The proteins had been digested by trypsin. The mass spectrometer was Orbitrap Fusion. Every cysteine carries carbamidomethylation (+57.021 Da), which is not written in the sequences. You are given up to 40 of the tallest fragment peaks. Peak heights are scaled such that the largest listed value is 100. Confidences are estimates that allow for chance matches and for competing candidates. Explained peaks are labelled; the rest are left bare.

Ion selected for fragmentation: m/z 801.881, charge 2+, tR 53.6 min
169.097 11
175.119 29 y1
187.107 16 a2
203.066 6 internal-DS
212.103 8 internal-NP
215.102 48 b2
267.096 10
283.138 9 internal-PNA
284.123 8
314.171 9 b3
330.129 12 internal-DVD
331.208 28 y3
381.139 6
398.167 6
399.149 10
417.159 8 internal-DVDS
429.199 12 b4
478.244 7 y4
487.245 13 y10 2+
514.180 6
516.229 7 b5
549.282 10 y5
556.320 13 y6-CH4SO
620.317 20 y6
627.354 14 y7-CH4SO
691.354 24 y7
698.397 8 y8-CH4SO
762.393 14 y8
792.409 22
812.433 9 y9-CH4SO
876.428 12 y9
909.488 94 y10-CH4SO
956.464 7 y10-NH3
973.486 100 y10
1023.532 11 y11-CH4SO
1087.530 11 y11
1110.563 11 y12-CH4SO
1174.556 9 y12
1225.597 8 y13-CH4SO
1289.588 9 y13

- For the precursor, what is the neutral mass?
  Computed: 1601.747 Da. Method: (m/z − 1.00728) × 2.

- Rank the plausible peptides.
  VDVDSNPNAAAAM[Oxidation]GVR
ID confidence: 0.99

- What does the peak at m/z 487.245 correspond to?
  Ion: y10 2+. m/z: 487.245. Corresponds to the last 10 residues (PNAAAAMGVR), charge 2+.

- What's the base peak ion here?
  Identity of m/z 973.486: y10 - the last 10 residues (PNAAAAMGVR), charge 1+.